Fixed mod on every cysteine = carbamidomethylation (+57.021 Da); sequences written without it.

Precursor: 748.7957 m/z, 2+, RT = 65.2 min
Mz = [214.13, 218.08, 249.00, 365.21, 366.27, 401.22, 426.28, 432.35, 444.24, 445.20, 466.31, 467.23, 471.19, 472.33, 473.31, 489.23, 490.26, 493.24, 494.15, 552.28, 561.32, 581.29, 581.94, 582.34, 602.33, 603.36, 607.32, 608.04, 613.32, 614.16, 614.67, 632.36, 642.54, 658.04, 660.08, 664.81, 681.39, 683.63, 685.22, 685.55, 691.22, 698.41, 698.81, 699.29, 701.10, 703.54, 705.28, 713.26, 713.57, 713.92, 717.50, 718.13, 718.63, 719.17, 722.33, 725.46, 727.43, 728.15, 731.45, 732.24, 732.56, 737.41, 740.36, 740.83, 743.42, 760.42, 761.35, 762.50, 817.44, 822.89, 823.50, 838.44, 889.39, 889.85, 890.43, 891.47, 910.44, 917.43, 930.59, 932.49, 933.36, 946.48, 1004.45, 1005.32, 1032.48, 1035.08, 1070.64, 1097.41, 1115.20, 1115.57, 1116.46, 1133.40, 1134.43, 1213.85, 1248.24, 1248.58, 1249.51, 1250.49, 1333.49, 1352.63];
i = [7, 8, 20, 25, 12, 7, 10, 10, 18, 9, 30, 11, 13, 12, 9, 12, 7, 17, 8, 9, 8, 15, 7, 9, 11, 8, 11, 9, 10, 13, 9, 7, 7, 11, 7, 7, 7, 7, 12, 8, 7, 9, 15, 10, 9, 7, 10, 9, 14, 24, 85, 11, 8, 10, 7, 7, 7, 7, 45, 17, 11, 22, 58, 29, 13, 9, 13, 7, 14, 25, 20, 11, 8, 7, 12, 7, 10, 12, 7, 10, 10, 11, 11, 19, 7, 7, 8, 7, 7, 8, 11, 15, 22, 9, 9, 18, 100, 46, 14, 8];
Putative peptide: TM[Oxidation]DEDEM[Oxidation]FTFAK (confidence 99%)
Chemical formula: C63H93N13O25S2
Theoretical neutral mass: 1495.5847 Da
Error: -5.2 ppm
Share of listed intensity explained: 18%
Source protein: pyridoxal 5'-phosphate synthase (glutamine hydrolyzing) (AB1Y20_006177, A0AB34J3T8)
Residues: 194-205
Protein's organism: Prymnesium parvum
Measured neutral mass: 1495.577 Da
Identified fragments: 218.08 y2, 365.21 y3, 466.31 y4, 613.32 y5, 760.42 y6, 889.39 y7, 1004.45 y8, 1133.40 y9, 1248.58 y10, 698.41 y11(2+), 249.00 b2, 493.24 b4, 737.41 b6, 743.42 y6-NH3, 1115.57 y9-H2O, 1116.46 y9-NH3, 467.23 y4 M+1

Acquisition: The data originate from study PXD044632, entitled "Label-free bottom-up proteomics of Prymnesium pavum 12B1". Sample from Prymnesium parvum. Experimental condition: strain: 12B1; material: lyophilized cell pellet; extract: tryptic peptides (urea/SDS lysate). The peptides result from digestion with trypsin. The measurements used Orbitrap Fusion as the mass spectrometer and CID for fragmentation. Fragments were measured at unit resolution, so match them within 0.5 m/z.